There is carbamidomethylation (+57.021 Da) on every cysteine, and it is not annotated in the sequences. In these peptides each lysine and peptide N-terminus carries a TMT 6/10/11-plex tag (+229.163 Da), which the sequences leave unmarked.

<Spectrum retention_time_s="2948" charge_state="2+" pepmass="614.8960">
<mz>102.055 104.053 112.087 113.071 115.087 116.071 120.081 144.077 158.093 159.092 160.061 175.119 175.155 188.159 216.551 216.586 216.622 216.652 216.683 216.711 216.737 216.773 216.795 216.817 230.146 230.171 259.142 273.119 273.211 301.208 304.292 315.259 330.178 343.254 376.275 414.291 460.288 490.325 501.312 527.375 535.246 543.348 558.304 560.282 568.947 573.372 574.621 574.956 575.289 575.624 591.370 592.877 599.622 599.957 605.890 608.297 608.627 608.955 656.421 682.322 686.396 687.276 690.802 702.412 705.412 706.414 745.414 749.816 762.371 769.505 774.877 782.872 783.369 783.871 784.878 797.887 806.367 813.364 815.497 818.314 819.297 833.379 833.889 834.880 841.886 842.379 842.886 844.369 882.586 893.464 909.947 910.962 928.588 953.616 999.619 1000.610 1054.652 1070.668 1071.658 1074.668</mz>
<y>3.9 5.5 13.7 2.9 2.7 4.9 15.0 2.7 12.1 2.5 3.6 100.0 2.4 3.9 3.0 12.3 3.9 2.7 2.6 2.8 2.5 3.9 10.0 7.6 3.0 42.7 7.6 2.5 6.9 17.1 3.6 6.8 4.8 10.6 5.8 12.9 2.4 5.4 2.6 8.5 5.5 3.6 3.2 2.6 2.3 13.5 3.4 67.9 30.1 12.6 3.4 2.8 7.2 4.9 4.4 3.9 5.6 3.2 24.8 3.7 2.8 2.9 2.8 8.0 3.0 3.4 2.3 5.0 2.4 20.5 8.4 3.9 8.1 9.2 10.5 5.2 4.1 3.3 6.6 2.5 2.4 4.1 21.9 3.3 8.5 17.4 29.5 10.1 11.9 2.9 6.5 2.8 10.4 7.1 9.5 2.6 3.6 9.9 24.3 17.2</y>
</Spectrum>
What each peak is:
175.119 → y1
460.288 → y4
573.372 → y5
702.412 → y6
815.497 → y7
928.588 → y8
301.208 → b1
414.291 → b2
527.375 → b3
656.421 → b4
769.505 → b5
882.586 → b6
953.616 → b7
158.093 → y1-17
259.142 → y2-17
330.178 → y3-17
273.211 → a1
605.890 → p-18^2
102.055 → imm(E)
112.087 → imm(R-17)
230.171 → intact tag
Peptide matches:
1) ALIEILATR: firm
Modified residues: only the fixed ones; Molecular formula: C53[13C]4H102N13[15N]O15; Intensity explained: 38%; Cleavages seen: 8 of 8; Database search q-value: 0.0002

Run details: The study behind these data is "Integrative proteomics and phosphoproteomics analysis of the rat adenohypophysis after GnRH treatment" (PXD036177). Sample origin: Rattus norvegicus. Conditions of this sample: material: adenohypophysis; multiplexed conditions: negative control and GnRH (gonadorelin) treated. The protease here was trypsin. Fragmentation: HCD; instrument: Q Exactive HF.